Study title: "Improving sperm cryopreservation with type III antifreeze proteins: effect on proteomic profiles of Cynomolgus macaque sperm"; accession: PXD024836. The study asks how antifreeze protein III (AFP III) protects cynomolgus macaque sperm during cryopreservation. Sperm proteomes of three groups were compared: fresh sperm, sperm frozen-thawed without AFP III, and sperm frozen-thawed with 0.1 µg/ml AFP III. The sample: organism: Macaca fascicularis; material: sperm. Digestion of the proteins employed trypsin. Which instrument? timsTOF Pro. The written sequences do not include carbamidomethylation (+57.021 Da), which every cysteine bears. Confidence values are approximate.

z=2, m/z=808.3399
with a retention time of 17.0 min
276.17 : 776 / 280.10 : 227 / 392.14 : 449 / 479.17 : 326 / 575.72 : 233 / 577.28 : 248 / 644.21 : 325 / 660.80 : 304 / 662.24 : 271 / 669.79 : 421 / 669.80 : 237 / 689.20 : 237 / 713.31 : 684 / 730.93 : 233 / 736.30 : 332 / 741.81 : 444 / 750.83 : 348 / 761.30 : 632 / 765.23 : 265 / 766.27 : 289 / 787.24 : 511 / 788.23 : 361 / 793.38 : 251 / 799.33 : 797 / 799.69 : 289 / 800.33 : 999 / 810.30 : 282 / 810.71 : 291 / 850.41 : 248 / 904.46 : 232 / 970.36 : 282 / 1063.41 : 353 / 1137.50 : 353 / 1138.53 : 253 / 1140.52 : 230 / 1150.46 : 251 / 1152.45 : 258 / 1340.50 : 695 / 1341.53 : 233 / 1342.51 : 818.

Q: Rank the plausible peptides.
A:
* FKPGESFGGETSNSGD, confident

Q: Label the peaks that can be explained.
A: 392.14 y4+, 479.17 y5+, 766.27 y8+, 970.36 y10+, 1340.50 y14+, 276.17 b2+, 793.38 b7+, 850.41 b8+, 1137.50 b11+, 669.80 b13++, 713.31 b14++, 741.81 b15++, 660.80 b13-H2O++, 799.33 precursor-H2O++

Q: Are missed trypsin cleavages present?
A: The peptide contains none.

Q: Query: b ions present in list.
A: b2, b7, b8, b11, b13, b14 and b15.

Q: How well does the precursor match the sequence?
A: From the calculated m/z, 808.3472, an error of -9.0 ppm follows.